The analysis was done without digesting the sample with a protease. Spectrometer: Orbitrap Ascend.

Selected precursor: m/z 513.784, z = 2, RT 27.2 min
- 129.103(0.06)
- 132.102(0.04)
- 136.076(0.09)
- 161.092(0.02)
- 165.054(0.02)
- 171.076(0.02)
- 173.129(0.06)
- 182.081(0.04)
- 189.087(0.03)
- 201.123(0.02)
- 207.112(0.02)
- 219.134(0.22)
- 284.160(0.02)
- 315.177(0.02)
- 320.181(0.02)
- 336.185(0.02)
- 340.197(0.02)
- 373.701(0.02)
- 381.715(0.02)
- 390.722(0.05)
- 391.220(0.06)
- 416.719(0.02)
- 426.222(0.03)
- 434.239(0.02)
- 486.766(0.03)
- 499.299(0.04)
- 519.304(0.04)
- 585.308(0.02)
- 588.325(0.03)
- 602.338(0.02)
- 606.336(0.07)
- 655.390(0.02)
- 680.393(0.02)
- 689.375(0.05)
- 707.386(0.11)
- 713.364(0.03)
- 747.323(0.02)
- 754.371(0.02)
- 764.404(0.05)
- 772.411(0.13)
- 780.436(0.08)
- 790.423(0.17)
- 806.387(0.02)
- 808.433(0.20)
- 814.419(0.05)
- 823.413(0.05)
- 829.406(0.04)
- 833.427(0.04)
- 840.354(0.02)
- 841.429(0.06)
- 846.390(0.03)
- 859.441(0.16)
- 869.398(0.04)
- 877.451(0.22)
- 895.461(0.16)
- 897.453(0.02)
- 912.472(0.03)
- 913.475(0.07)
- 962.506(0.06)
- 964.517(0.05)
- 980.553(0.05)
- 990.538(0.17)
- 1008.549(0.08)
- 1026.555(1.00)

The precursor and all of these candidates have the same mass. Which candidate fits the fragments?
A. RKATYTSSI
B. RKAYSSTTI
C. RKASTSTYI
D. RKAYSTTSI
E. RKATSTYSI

Choose D, RKAYSTTSI. Matched fragment ions of the b and y series: 4 for A, 4 for B, 2 for C, 8 for D and 4 for E.

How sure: 0.99
Assignments:
132.102  y1
136.076  Imm-Y
201.123  y2-H2O
219.134  y2
320.181  y3
519.304  b4
588.325  b5-H2O
606.336  b5
689.375  b6-H2O
707.386  b6
780.436  a7
790.423  b7-H2O
808.433  b7
877.451  b8-H2O
895.461  b8
1026.555  precursor